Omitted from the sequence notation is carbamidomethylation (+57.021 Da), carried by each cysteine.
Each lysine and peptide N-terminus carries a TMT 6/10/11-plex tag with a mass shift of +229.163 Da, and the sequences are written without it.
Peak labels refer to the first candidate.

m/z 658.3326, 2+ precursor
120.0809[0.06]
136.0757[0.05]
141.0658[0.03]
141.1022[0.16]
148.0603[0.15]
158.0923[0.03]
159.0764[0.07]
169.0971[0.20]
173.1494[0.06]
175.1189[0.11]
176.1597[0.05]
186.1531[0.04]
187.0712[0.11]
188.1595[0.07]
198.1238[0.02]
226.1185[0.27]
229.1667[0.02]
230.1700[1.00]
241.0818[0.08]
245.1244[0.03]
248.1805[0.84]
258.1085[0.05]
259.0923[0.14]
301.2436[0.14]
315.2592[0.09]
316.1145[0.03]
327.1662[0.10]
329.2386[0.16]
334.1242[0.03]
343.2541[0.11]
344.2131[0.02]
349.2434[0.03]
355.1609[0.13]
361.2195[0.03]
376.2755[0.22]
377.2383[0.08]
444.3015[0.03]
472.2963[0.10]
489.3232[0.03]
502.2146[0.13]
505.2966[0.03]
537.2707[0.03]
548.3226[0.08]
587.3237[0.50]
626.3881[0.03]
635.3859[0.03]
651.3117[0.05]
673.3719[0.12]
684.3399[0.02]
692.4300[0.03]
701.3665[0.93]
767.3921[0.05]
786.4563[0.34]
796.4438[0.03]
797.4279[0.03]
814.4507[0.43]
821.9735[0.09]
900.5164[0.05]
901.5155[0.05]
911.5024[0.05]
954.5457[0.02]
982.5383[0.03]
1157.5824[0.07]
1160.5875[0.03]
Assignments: y1 +E 148.0603; y3 +GE 334.1242; y5 +PA 502.2146; b1 +I 343.2541; b2 +E 472.2963; b3 +D 587.3237; b4 +N 701.3665; b5 +L 814.4507; b6 +P 911.5024; b7 +A 982.5383; y2-H2O 259.0923; y3-H2O 316.1145; b4-NH3 684.3399; b5-H2O 796.4438; b5-NH3 797.4279; a1 315.2592; a2 444.3015; a4 673.3719; a5 786.4563; a7 954.5457; int. PAG 226.1185; int. AGE 258.1085; int. PAGE 355.1609; tag ion 230.1700
Ranking:
#1 IEDNLPAGEE	confident
Mods: only the fixed ones
Elemental formula: C53[13C]4H91N12[15N]O22
Theoretical neutral mass: 1314.6506 Da
Mass error: +0.0 ppm
Explained intensity: 58%
Cleavages seen: 8 of 9
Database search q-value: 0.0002
Measured neutral mass: 1314.651 Da
Order taken from the database: G8-E9

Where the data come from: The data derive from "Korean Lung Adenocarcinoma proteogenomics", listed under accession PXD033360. Sample source (organism): Homo sapiens. Experimental condition: material: lung tissue; clinical group: never-smoker lung adenocarcinoma without EGFR or ALK alteration; extract: tryptic peptides, high-pH reversed-phase fraction, global proteome; fraction: 1. The enzyme used for digestion was trypsin. MS instrument: Q Exactive | fragmentation: HCD.